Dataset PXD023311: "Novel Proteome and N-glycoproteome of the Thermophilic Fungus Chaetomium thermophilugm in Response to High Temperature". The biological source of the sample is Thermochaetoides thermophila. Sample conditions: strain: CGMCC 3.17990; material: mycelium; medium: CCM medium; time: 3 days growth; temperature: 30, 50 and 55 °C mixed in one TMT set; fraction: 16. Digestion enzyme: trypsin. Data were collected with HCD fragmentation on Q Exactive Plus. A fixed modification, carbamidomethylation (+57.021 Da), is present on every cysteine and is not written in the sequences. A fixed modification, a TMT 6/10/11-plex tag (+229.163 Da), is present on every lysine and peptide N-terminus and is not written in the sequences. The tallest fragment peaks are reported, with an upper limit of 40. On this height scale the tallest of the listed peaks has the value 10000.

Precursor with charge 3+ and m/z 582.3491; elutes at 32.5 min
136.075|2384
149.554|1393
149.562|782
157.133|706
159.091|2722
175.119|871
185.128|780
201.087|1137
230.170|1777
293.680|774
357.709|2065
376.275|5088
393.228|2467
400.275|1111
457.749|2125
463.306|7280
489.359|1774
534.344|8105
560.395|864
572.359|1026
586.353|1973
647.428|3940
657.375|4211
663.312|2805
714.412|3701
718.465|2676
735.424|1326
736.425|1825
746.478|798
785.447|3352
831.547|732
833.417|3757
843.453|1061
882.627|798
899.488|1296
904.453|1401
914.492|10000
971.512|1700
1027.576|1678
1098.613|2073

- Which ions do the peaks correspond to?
  y1 = 376.275 | y2 = 463.306 | y3 = 534.344 | y4 = 647.428 | y5 = 718.465 | y6 = 831.547 | b2 = 400.275 | b3 = 586.353 | b4 = 714.412 | b5 = 785.447 | b6 = 914.492 | b7 = 1027.576 | b8 = 1098.613 | internal-LA-28 = 157.133 | internal-LA = 185.128 | internal-AE = 201.087 | imm W = 159.091 | tag ion = 230.170

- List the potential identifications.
  GIWQAELALASK
Est. probability: 99%

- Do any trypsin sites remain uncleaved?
  Zero missed sites.